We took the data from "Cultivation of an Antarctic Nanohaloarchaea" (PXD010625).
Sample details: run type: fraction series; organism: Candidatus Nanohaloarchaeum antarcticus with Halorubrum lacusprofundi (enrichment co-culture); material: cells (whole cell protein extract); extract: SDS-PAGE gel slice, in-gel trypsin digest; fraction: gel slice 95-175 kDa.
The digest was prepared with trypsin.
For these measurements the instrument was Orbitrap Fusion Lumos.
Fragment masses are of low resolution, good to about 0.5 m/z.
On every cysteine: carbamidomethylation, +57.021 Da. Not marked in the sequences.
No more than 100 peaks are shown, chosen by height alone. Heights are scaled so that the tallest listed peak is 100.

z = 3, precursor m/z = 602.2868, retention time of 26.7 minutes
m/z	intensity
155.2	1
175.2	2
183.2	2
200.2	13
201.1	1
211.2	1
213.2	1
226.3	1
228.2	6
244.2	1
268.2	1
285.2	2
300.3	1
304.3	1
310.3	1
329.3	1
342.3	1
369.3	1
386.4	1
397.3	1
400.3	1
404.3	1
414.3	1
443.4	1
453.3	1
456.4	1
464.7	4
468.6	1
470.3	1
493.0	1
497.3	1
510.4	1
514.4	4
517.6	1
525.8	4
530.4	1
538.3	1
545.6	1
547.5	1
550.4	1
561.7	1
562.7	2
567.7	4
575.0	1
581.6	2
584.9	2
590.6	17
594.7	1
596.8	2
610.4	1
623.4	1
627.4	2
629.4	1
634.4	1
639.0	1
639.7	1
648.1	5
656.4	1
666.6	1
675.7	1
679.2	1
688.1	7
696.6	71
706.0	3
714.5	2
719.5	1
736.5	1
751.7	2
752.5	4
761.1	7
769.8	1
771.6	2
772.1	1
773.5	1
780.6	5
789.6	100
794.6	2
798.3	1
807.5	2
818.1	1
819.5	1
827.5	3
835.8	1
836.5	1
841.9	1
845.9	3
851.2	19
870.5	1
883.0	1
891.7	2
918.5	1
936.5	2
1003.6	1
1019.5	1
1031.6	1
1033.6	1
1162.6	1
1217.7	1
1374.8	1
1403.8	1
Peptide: NLGEPDENEALYRER (prob. 0.99)
Theoretical neutral mass: 1803.8388 Da
Explained intensity: 70%
Precursor neutral mass: 1803.839 Da
Interpreted peaks:
- a2, 200.2
- b2, 228.2
- y11(3+), 464.7
- y8(2+), 525.8
- y9(2+), 590.6
- y10(2+), 648.1
- y11(2+), 696.6
- y12(2+), 761.1
- y13(2+), 789.6
- y14(2+), 845.9
- b8-H2O, 851.2
- y7, 936.5